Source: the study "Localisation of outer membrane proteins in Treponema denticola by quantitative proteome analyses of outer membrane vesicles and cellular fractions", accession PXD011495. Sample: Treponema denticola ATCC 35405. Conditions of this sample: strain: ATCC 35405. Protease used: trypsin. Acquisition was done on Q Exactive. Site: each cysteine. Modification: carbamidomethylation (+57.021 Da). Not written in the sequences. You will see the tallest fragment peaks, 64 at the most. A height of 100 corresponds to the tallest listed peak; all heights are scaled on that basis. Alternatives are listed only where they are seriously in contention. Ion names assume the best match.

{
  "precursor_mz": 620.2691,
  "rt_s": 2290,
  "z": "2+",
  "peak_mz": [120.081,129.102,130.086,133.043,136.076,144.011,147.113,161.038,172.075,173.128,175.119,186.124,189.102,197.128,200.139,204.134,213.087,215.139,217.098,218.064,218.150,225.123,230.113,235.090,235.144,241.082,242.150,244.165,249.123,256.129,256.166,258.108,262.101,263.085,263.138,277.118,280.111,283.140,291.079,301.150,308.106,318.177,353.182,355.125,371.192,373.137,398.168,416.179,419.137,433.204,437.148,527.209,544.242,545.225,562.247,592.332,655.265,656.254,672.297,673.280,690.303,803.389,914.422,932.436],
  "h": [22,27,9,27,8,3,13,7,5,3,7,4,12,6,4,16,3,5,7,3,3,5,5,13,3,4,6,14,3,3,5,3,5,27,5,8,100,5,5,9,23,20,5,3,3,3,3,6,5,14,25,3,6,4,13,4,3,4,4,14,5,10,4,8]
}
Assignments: 147.113 y1, 204.134 y2, 318.177 y3, 433.204 y4, 562.247 y5, 690.303 y6, 803.389 y7, 932.436 y8, 308.106 b2, 437.148 b3, 129.102 y1-18, 130.086 y1-17, 186.124 y2-18, 301.150 y3-17, 416.179 y4-17, 545.225 y5-17, 672.297 y6-18, 673.280 y6-17, 914.422 y8-18, 419.137 b3-18, 133.043 a1, 280.111 a2, 230.113 int. QE-28, 242.150 int. LQ, 249.123 int. FE-28, 258.108 int. QE, 277.118 int. FE, 353.182 int. ELQ-18, 355.125 int. QED-18, 371.192 int. ELQ, 373.137 int. QED, 120.081 immonium F
Call: CFELQEDNGK - confident, 99%
Mass error: -0.1 ppm
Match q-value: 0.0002
Organism: Treponema denticola
Order not fixed by the main ion series: C1-F2